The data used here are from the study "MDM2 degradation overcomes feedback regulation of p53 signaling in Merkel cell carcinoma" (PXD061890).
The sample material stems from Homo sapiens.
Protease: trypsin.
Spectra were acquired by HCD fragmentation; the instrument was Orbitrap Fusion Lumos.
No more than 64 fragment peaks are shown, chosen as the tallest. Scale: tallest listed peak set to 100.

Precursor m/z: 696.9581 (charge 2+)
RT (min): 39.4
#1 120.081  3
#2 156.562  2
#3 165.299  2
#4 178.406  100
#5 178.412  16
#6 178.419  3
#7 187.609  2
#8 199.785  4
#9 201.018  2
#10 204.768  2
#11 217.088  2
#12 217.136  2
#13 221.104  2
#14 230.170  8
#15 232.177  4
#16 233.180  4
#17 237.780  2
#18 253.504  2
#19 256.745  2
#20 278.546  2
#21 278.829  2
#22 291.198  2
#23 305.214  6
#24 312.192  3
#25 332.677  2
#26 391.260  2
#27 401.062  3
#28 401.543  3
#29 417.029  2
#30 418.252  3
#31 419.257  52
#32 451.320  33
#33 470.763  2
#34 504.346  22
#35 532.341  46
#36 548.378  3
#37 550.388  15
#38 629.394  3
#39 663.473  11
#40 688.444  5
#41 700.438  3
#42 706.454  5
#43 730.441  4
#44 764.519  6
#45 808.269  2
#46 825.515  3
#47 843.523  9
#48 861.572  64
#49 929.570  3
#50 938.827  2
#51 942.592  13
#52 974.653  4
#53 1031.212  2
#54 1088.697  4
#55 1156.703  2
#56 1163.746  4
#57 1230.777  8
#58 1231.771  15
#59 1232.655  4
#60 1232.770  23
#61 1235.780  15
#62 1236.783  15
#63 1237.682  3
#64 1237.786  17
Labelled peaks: {"451.320": "y1 +K[TMTpro]", "550.388": "y2 +V", "663.473": "y3 +L", "764.519": "y4 +T", "861.572": "y5 +P", "974.653": "y6 +I", "419.257": "b1 +[TMTpro]-N", "532.341": "b2 +I", "629.394": "b3 +P", "730.441": "b4 +T", "843.523": "b5 +L", "942.592": "b6 +V", "825.515": "b5-H2O", "391.260": "a1", "504.346": "a2", "688.444": "precursor-NH3++", "312.192": "int. IPT", "305.214": "cleaved tag"}
Candidate peptides: {"[TMTpro]-NIPTLVK[TMTpro]": 0.99}
Mods: a TMTpro tag on the N-terminus and a TMTpro tag on K7
Calculated monoisotopic mass: 1391.8997 Da
Precursor mass error: +1.4 ppm
Backbone bonds with an ion: 6 of 6
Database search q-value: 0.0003
Source protein: Probable E3 ubiquitin-protein ligase HERC1 (HERC1, Q15751)
Taxon: Homo sapiens
Neutral mass: 1391.902 Da